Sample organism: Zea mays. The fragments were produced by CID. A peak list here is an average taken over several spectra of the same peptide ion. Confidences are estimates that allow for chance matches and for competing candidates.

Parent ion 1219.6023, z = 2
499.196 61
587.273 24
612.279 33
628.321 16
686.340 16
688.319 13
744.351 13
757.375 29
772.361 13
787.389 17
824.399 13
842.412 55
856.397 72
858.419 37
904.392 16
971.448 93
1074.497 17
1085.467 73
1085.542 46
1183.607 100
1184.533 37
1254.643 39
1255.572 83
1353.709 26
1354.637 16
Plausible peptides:
  VALQSEDVELVAVNDPFITTDY: fairly confident, 90%
Modifications: none | Matched intensity: 75% | Backbone bonds with an ion: 10 of 21 | Residues whose order the peaks leave open: V1-E6, D7-V8, N14-D15, P16-F17, T19-Y22
What each peak is:
| m/z | ion |
|---|---|
| 1183.61 | b11 |
| 971.45 | b9 |
| 1255.57 | y11 |
| 1085.47 | y9 |
| 856.40 | y7 |
| 499.20 | y4 |
| 842.41 | b8 |
| 1254.64 | b12 |
| 1184.53 | y10 |
| 612.28 | y5 |
| 1353.71 | b13 |
| 628.32 | b6 |
| 1354.64 | y12 |
| 824.40 | b8-H2O |